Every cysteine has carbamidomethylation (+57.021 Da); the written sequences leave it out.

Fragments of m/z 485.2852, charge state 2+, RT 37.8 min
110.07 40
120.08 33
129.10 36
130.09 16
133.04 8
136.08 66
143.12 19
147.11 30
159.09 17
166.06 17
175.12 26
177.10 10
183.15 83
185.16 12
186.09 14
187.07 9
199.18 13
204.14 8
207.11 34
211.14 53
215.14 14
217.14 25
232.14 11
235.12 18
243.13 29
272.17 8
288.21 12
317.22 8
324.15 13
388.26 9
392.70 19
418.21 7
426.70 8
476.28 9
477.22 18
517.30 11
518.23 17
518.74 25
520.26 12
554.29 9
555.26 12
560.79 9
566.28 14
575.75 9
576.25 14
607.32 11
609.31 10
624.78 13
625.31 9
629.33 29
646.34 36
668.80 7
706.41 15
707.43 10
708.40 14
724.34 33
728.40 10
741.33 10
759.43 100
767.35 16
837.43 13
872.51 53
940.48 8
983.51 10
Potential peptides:
  PLIEEAGLK, 99%
Mods: none
Monoisotopic mass: 968.5542 Da
Error: +1.6 ppm
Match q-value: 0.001
Protein: WD repeat and FYVE domain-containing protein 3 (Wdfy3, Q6VNB8)
Protein positions: 2237-2245
Species: Mus musculus
Measured neutral mass: 968.556 Da
Stretches of unproven order: G7-L8
Marked peaks: 147.11 y1, 317.22 y3, 388.26 y4, 517.30 y5, 646.34 y6, 759.43 y7, 872.51 y8, 211.14 b2, 129.10 y1-H2O, 130.09 y1-NH3, 183.15 a2, 476.28 parent-H2O 2+

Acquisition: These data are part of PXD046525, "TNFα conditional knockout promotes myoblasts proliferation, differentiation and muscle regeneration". Sample source (organism): Mus musculus. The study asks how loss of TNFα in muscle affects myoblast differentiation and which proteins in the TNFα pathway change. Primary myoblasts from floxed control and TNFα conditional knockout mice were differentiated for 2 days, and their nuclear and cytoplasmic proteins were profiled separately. Peptides were produced with trypsin as the protease. Instrument: Orbitrap Exploris 480 (fragmentation by HCD).